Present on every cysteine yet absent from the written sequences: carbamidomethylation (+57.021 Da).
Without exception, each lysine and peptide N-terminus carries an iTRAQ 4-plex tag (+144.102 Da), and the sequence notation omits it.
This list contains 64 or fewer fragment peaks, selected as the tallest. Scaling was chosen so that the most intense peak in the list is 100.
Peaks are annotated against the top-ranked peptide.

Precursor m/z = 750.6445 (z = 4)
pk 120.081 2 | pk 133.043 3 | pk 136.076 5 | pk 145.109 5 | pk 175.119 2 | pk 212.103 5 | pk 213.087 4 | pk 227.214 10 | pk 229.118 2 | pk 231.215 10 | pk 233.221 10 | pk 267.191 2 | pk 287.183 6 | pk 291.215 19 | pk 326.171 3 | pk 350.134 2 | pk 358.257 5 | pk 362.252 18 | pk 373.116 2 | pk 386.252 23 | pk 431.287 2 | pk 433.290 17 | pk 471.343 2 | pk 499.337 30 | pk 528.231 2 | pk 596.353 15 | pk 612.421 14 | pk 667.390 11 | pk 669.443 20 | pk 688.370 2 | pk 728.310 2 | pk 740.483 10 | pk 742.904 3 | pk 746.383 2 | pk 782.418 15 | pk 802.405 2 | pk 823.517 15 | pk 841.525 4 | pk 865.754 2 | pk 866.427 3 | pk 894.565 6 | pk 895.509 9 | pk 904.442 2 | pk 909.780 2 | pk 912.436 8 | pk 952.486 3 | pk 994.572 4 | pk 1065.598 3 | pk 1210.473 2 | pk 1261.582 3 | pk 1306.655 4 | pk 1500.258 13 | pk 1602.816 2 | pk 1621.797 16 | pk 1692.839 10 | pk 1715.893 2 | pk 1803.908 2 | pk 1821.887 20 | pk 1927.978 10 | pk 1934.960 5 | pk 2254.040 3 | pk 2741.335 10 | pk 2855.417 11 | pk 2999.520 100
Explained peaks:
* 499.34 = b4
* 386.25 = b3
* 669.44 = b6
* 1821.89 = b17
* 291.22 = y1
* 362.25 = y2
* 433.29 = y3
* 1621.80 = b15
* 782.42 = y6
* 596.35 = y4
* 823.52 = b8-H2O
* 612.42 = b5
* 667.39 = y5
* 1692.84 = b16
* 1927.98 = y17
* 740.48 = b7
* 895.51 = y7
* 287.18 = b2
* 145.11 = whole tag
* 358.26 = a3
* 136.08 = imm(Y)
* 1934.96 = b18
* 994.57 = y8
* 213.09 = PD internal
* 841.53 = b8
* 326.17 = PDL internal
* 1065.60 = y9
* 133.04 = imm(C(cam))
* 373.12 = CPD internal
* 471.34 = a4
* 1602.82 = y14
* 229.12 = DL internal
* 1715.89 = y15
* 350.13 = DAY internal
Call: AAVLLGATACPDLSDAELAVLDAYAAK, carrying a sodium ion in place of a proton (+21.982 Da) at an undetermined site
Confidence in the match: strong

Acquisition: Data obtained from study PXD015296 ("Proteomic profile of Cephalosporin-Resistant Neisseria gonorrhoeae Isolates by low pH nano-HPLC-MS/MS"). Source species: Neisseria gonorrhoeae. The study compares the whole-cell proteomes of three extended-spectrum cephalosporin-resistant Neisseria gonorrhoeae clinical isolates with the susceptible reference strain ATCC 49226 to explore resistance mechanisms. All four strains were labelled with iTRAQ 4plex, mixed, and fractionated by high-pH reversed-phase chromatography before low-pH nano-LC-MS/MS. Sample details: material: cells; medium: GC agar; time: 20 h growth; extract: whole-cell lysate, tryptic peptides; itraq channels: reference strain ATCC 49226 (114) and three cephalosporin-resistant clinical isolates (115, 116, 117). The digestion used trypsin. The mass spectrometer used for acquisition was Q Exactive.